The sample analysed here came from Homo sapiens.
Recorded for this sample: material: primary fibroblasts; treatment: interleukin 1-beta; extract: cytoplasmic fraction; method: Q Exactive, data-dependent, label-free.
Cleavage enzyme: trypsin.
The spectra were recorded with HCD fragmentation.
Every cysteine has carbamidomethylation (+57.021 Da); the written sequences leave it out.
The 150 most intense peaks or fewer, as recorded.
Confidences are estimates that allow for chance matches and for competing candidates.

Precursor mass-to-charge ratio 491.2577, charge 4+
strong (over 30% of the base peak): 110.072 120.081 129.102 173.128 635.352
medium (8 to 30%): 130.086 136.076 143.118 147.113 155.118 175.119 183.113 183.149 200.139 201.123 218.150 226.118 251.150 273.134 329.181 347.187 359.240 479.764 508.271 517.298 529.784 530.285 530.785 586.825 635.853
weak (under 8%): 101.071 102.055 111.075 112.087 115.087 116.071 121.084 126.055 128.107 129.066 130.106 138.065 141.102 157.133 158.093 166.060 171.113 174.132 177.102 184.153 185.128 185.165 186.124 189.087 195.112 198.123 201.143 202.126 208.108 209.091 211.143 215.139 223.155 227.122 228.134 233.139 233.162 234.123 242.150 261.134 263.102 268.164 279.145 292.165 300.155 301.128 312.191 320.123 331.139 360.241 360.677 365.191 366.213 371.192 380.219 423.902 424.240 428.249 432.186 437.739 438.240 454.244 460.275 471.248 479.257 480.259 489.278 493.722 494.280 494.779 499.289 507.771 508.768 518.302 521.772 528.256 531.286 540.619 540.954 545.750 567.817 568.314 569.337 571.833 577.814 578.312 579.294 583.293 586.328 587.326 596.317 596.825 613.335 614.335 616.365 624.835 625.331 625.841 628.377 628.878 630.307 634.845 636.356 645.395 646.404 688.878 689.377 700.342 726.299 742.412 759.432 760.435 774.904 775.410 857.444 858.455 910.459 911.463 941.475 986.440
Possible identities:
- NLHYKDGFDLNKGIEAK (very strong, 99%)
Modified residues: none | Molecular formula: C88H136N24O27 | Calculated monoisotopic mass: 1961.0007 Da | Intensity explained: 45% | Backbone bonds with an ion: 14 of 16 | From protein: Interleukin-13 receptor subunit alpha-2 (IL13RA2, Q14627) | Taxon: Homo sapiens | Measured neutral mass: 1961.002 Da
Annotated peaks: 102.06 (imm E), 110.07 (imm H), 111.08 (imm H iso1), 120.08 (imm F), 121.08 (imm F iso1), 129.10 (y1-H2O), 130.09 (y1-NH3), 130.11 (y1-H2O iso1), 136.08 (imm Y), 147.11 (y1), 200.14 (a2), 201.12 (y2-NH3), 201.14 (a2 iso1), 202.13 (y2-NH3 iso1), 218.15 (y2), 228.13 (b2), 300.16 (int(GIE)), 320.12 (int(DGF)), 329.18 (y3-H2O), 347.19 (y3), 365.19 (b3), 371.19 (int(GIEA)), 380.22 (y7++), 428.25 (y8-NH3++), 460.28 (y4), 494.28 (y9++), 494.78 (y9++ iso1), 499.29 (y5-H2O), 517.30 (y5), 518.30 (y5 iso1), 528.26 (b4), 545.75 (b9++), 567.82 (y10++), 568.31 (y10++ iso1), 596.32 (y11++), 628.38 (y6-NH3), 645.40 (y6), 646.40 (y6 iso1), 742.41 (y7-NH3), 759.43 (y7), 760.44 (y7 iso1)